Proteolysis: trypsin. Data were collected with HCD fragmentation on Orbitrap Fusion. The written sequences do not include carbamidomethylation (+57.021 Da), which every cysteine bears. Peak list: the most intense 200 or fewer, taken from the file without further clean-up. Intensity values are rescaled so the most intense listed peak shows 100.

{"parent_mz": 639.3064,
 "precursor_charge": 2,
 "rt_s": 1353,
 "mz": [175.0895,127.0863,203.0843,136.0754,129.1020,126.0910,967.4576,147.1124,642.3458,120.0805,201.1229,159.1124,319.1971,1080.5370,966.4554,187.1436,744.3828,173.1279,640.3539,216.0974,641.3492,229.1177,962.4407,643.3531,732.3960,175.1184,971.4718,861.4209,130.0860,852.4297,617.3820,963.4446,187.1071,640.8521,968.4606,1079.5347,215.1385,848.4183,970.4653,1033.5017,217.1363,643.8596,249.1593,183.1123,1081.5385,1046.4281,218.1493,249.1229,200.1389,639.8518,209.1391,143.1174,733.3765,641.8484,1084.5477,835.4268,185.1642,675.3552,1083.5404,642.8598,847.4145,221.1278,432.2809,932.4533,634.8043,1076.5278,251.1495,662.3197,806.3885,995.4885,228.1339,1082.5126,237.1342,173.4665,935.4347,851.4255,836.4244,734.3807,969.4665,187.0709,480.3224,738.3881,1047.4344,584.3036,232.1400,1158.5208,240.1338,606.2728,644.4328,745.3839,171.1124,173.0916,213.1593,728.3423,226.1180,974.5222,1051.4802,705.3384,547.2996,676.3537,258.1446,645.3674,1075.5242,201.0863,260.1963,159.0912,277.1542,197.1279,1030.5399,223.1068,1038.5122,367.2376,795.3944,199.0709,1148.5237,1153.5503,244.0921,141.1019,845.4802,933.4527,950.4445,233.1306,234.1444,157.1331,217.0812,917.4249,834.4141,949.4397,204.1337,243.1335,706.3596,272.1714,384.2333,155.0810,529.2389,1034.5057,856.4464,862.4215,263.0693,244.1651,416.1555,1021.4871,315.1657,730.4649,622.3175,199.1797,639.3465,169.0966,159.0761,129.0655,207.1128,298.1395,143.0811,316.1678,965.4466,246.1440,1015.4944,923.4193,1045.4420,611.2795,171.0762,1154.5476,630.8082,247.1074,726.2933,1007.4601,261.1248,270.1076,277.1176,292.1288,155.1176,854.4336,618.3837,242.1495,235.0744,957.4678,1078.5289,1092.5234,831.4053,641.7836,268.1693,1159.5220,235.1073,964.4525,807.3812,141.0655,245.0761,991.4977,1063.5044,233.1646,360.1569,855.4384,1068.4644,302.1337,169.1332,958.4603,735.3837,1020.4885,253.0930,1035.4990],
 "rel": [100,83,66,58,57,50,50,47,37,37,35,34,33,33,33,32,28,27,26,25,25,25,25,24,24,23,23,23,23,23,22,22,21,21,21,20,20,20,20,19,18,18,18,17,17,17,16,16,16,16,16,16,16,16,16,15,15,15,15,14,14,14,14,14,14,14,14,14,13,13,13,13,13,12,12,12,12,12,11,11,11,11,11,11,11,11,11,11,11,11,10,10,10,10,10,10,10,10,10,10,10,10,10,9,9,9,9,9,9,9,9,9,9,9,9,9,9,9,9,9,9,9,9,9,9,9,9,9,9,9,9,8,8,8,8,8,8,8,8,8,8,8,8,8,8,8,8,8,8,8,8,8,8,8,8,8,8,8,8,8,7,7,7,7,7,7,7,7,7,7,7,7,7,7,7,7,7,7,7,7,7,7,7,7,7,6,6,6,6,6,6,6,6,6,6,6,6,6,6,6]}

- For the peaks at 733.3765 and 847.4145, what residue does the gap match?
  Measured gap 114.0380 versus residue mass 114.0429: a match to asparagine (N).

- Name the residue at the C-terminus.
  Lysine [K].

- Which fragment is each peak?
  y1 +K 147.1124
y2 +A 218.1493
y3 +T 319.1971
y4 +I 432.2809
y7 +GDE 733.3765
y8 +N 847.4145
y9 +D 962.4407
y10 +I 1075.5242
b2 +AM 203.0843
y1-H2O 129.1020
y1-NH3 130.0860
y2-H2O 200.1389
y2-NH3 201.1229
a2 175.0895
y7 iso1 734.3807
y7 iso2 735.3837
y9 iso1 963.4446
y9 iso2 964.4525

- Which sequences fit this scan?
  AMIDNGDEITAK - confident
Likely also present: RGAVYQGEATNL/2 at m/z 639.83, with y2 246.1440, b4 384.2333, b5 547.2996, b6 675.3552, b8 861.4209, b9 932.4533, b10 1033.5017